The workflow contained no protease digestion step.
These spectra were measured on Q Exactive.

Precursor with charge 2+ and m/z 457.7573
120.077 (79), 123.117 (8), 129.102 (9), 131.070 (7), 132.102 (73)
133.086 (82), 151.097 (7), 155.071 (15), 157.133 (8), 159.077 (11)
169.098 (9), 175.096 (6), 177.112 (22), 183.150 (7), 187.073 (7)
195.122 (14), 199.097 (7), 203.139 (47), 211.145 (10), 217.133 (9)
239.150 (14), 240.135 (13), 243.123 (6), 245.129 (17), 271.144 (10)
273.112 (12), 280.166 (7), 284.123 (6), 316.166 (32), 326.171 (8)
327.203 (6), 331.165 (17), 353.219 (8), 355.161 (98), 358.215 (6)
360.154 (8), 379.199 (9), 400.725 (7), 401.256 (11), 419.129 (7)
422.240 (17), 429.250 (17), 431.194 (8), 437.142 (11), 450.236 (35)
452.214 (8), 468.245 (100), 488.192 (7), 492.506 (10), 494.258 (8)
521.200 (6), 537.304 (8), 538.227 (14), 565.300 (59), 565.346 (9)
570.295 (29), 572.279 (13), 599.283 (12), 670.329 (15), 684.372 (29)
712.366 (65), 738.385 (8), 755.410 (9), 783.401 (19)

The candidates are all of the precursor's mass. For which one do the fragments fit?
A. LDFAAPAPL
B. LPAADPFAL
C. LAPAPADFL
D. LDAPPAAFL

B, which is LPAADPFAL. Ion types: b and y; matched: 2 for A, 8 for B, 3 for C and 4 for D.

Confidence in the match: confident
Marked peaks: 132.102 y1, 203.139 y2, 211.145 b2, 353.219 b4, 468.245 b5, 565.300 b6, 712.366 b7, 783.401 b8, 429.250 y4-H2O, 450.236 b5-H2O, 183.150 a2, 537.304 a6, 684.372 a7, 755.410 a8, 240.135 internal PAA, 284.123 internal ADP, 316.166 internal PFA, 355.161 internal PAAD, 360.154 internal DPF, 431.194 internal ADPF, 452.214 internal PAADP, 599.283 internal PAADPF